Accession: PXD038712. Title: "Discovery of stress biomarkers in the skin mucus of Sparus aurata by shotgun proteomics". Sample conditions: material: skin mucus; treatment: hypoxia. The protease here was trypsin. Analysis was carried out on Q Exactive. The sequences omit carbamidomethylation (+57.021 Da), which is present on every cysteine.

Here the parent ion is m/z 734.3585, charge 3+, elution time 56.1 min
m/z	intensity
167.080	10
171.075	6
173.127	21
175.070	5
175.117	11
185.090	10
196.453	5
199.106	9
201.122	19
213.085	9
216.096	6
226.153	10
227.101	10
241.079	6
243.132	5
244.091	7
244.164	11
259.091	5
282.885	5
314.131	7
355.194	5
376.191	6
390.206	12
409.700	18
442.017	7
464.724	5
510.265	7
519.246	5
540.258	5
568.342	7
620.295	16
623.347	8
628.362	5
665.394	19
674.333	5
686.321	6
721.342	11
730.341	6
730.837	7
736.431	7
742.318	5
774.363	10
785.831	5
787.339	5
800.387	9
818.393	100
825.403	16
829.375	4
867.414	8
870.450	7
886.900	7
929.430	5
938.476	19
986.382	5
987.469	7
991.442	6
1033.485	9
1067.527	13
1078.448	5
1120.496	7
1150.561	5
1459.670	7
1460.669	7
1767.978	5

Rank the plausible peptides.
1. TVTAHLSDLETSQPTTESQR, 99%

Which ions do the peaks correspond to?
y7	818.393
a2	173.127
b2	201.122
y7^2+	409.700
y5	620.295
b8	825.403
b10	1067.527
y3	390.206
y1	175.117
y6	721.342
y7-H2O	800.387
int PT	199.106
y9	1033.485
b6	623.347
b5	510.265
int SQ	216.096
y4	519.246
b11-H2O	1150.561
y8-H2O^2+	464.724
b4-H2O	355.194
y8-NH3	929.430
int LE	243.132

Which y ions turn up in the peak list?
y1, y3, y4, y5, y6, y7 and y9.

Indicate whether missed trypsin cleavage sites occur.
There are none.

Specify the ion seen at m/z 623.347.
m/z 623.347, ion b6, the first 6 residues (TVTAHL), charge 1+.

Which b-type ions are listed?
b2, b5, b6, b8 and b10.